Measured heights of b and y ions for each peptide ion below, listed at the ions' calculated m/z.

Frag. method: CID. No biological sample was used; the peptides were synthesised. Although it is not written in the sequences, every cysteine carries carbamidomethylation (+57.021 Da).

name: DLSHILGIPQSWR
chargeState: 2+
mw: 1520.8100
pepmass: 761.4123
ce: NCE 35
MZ: [229.118, 316.150, 340.192, 361.198, 368.703, 422.227, 425.245, 448.230, 453.209, 478.769, 535.311, 566.293, 576.289, 581.317, 603.841, 647.357, 673.342, 674.356, 679.377, 703.899, 736.399, 786.426, 843.447, 849.483, 946.536, 956.531, 1069.615, 1074.594, 1161.626, 1206.674, 1293.706, 1347.706]
int: [1, 1, 1, 1, 1, 1, 4, 2, 19, 1, 1, 38, 2, 1, 9, 5, 100, 28, 34, 8, 20, 12, 71, 53, 1, 77, 21, 2, 1, 1, 1, 1]
assignment: ["b2", "b3", "b6²⁺", "y2", "b7²⁺", "y7²⁺", "b8²⁺", "y3", "b4", "y8²⁺", "y9²⁺", "b5", "y4", "b11²⁺", "y10²⁺", "y11²⁺", "y5", "b12²⁺", "b6", "y12²⁺", "b7", "y6", "y7", "b8", "b9", "y8", "y9", "b10", "b11", "y10", "y11", "b12"]

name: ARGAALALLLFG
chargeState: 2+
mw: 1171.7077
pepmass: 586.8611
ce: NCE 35
MZ: [223.108, 228.146, 285.167, 336.192, 356.204, 362.727, 419.269, 427.241, 449.276, 475.811, 540.325, 549.345, 551.343, 562.360, 611.362, 633.397, 724.446, 746.481, 817.518, 837.531, 945.577, 950.615, 1101.678]
int: [12, 1, 1, 5, 1, 2, 16, 1, 4, 55, 4, 100, 1, 3, 3, 1, 7, 1, 1, 17, 1, 25, 1]
assignment: ["y2", "b2", "b3", "y3", "b4", "b8²⁺", "b9²⁺", "b5", "y4", "b10²⁺", "b6", "b11²⁺", "y11²⁺", "y5", "b7", "y6", "b8", "y7", "y8", "b9", "y10", "b10", "y11"]

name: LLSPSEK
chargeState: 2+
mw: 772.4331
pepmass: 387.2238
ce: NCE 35
MZ: [147.113, 227.175, 274.140, 276.155, 314.207, 363.187, 411.260, 460.240, 498.292, 547.272, 627.335, 660.356]
int: [1, 41, 2, 1, 8, 1, 1, 10, 1, 100, 1, 5]
assignment: ["y1", "b2", "y5²⁺", "y2", "b3", "y3", "b4", "y4", "b5", "y5", "b6", "y6"]

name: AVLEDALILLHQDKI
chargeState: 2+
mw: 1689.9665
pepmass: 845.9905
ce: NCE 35
MZ: [260.197, 284.197, 375.224, 413.239, 490.300, 503.282, 528.266, 582.361, 599.304, 639.874, 640.341, 704.396, 712.388, 716.396, 753.425, 760.938, 780.443, 810.472, 825.472, 866.509, 938.556, 979.594, 1051.640, 1092.678, 1163.715, 1188.699, 1278.742, 1316.757, 1407.784, 1431.784, 1520.868, 1559.879, 1619.937]
int: [5, 3, 5, 5, 1, 18, 7, 5, 22, 9, 100, 12, 51, 1, 71, 60, 14, 6, 54, 94, 52, 67, 23, 36, 31, 31, 24, 17, 12, 31, 6, 1, 1]
assignment: ["y2", "b3", "y3", "b4", "y8²⁺", "y4", "b5", "y10²⁺", "b6", "y11²⁺", "y5", "y12²⁺", "b7", "b13²⁺", "y6", "y13²⁺", "b14²⁺", "y14²⁺", "b8", "y7", "b9", "y8", "b10", "y9", "y10", "b11", "y11", "b12", "y12", "b13", "y13", "b14", "y14"]

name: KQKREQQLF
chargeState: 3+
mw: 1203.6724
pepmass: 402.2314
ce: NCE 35
MZ: [129.084, 166.086, 193.132, 257.161, 271.182, 279.170, 385.256, 407.229, 474.767, 520.304, 535.287, 538.796, 541.357, 664.330, 670.399, 798.458, 820.431, 926.517]
int: [1, 18, 1, 1, 1, 2, 1, 1, 1, 100, 1, 4, 1, 1, 1, 1, 1, 1]
assignment: ["b2²⁺", "y1", "b3²⁺", "b2", "b4²⁺", "y2", "b3", "y3", "y7²⁺", "b8²⁺", "y4", "y8²⁺", "b4", "y5", "b5", "b6", "y6", "b7"]

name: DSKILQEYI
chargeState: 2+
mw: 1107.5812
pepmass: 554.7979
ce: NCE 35
MZ: [203.066, 279.168, 295.165, 331.161, 343.198, 407.719, 424.208, 444.245, 453.768, 489.251, 497.284, 557.329, 665.350, 685.388, 778.435, 814.430, 906.529, 977.494, 993.562]
int: [3, 1, 48, 11, 2, 19, 32, 23, 2, 68, 8, 1, 15, 65, 23, 99, 7, 100, 1]
assignment: ["b2", "b5²⁺", "y2", "b3", "b6²⁺", "b7²⁺", "y3", "b4", "y7²⁺", "b8²⁺", "y8²⁺", "b5", "y5", "b6", "y6", "b7", "y7", "b8", "y8"]

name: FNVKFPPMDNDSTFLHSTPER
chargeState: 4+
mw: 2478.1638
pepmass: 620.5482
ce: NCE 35
MZ: [175.119, 201.111, 245.145, 262.119, 280.484, 295.151, 304.162, 318.679, 329.507, 361.187, 363.189, 363.680, 367.205, 392.200, 401.214, 415.732, 420.222, 430.542, 468.557, 481.252, 489.282, 502.262, 544.280, 550.579, 582.930, 587.796, 589.294, 595.787, 615.281, 636.350, 645.310, 653.300, 664.304, 693.660, 696.816, 702.331, 726.010, 726.353, 733.403, 740.025, 747.340, 759.845, 769.025, 778.039, 820.874, 825.365, 830.456, 839.437, 873.891, 877.416, 922.418, 961.496, 986.505, 989.462, 995.952, 1039.986, 1076.523, 1087.553, 1109.533]
int: [1, 3, 6, 31, 2, 3, 3, 2, 1, 15, 8, 8, 16, 4, 11, 38, 6, 4, 12, 21, 12, 9, 24, 15, 21, 72, 33, 12, 11, 21, 40, 24, 20, 13, 11, 59, 10, 10, 18, 100, 24, 98, 7, 29, 3, 38, 19, 32, 32, 2, 11, 9, 1, 2, 8, 2, 4, 1, 1]
assignment: ["y1", "y3²⁺", "b4²⁺", "b2", "y7³⁺", "y5²⁺", "y2", "b5²⁺", "y8³⁺", "b3", "y9³⁺", "y6²⁺", "b6²⁺", "y10³⁺", "y3", "b7²⁺", "y7²⁺", "y11³⁺", "y12³⁺", "b8²⁺", "b4", "y4", "y9²⁺", "y14³⁺", "y15³⁺", "y10²⁺", "y5", "b10²⁺", "y16³⁺", "b5", "y11²⁺", "b11²⁺", "y17³⁺", "b18³⁺", "b12²⁺", "y12²⁺", "b19³⁺", "y6", "b6", "y19³⁺", "b13²⁺", "y13²⁺", "b20³⁺", "y20³⁺", "b14²⁺", "y14²⁺", "b7", "y7", "y15²⁺", "b15²⁺", "y16²⁺", "b8", "y8", "b17²⁺", "y17²⁺", "b18²⁺", "b9", "y9", "y19²⁺"]

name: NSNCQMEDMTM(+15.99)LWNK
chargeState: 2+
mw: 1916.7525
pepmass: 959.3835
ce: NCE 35
MZ: [316.125, 447.235, 470.225, 476.156, 560.319, 592.260, 604.214, 707.354, 721.809, 735.255, 801.825, 808.402, 858.846, 864.297, 902.362, 939.443, 979.324, 1054.470, 1110.365, 1183.512, 1211.413, 1314.553, 1358.448, 1442.611, 1471.532, 1602.642, 1657.611, 1716.685, 1771.654]
int: [3, 58, 4, 12, 58, 1, 12, 51, 2, 23, 26, 76, 53, 19, 30, 49, 18, 100, 23, 96, 18, 80, 25, 33, 44, 33, 44, 3, 13]
assignment: ["b3", "y3", "y7²⁺", "b4", "y4", "y9²⁺", "b5", "y5", "y11²⁺", "b6", "y12²⁺", "y6", "y13²⁺", "b7", "y14²⁺", "y7", "b8", "y8", "b9", "y9", "b10", "y10", "b11", "y11", "b12", "y12", "b13", "y13", "b14"]

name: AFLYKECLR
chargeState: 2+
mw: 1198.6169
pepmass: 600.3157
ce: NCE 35
MZ: [175.119, 219.113, 288.203, 289.142, 312.181, 332.197, 353.189, 376.703, 434.721, 448.234, 456.718, 491.263, 495.260, 513.260, 564.797, 577.276, 623.355, 705.371, 752.398, 868.435, 912.428, 981.519, 1025.512, 1128.587]
int: [3, 34, 3, 1, 1, 38, 12, 1, 29, 23, 1, 95, 8, 1, 29, 83, 1, 91, 9, 100, 2, 28, 6, 1]
assignment: ["y1", "b2", "y2", "y4²⁺", "b5²⁺", "b3", "y5²⁺", "b6²⁺", "y6²⁺", "y3", "b7²⁺", "y7²⁺", "b4", "b8²⁺", "y8²⁺", "y4", "b5", "y5", "b6", "y6", "b7", "y7", "b8", "y8"]

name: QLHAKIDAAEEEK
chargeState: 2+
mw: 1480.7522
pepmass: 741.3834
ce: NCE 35
MZ: [242.150, 276.155, 338.661, 346.216, 379.209, 396.175, 405.198, 439.248, 450.246, 534.241, 539.288, 552.283, 578.341, 603.809, 605.278, 620.812, 668.331, 676.315, 677.354, 691.425, 791.342, 806.452, 877.489, 904.426, 948.526, 1032.521, 1077.569, 1103.558, 1206.611, 1240.617, 1335.654, 1353.701]
int: [1, 8, 1, 1, 6, 1, 10, 1, 5, 6, 1, 1, 5, 1, 9, 100, 21, 43, 26, 11, 28, 12, 2, 35, 4, 30, 6, 26, 9, 15, 3, 1]
assignment: ["b2", "y2", "y6²⁺", "b6²⁺", "b3", "y7²⁺", "y3", "b8²⁺", "b4", "y4", "b10²⁺", "y10²⁺", "b5", "b11²⁺", "y5", "y11²⁺", "b12²⁺", "y6", "y12²⁺", "b6", "y7", "b7", "b8", "y8", "b9", "y9", "b10", "y10", "b11", "y11", "b12", "y12"]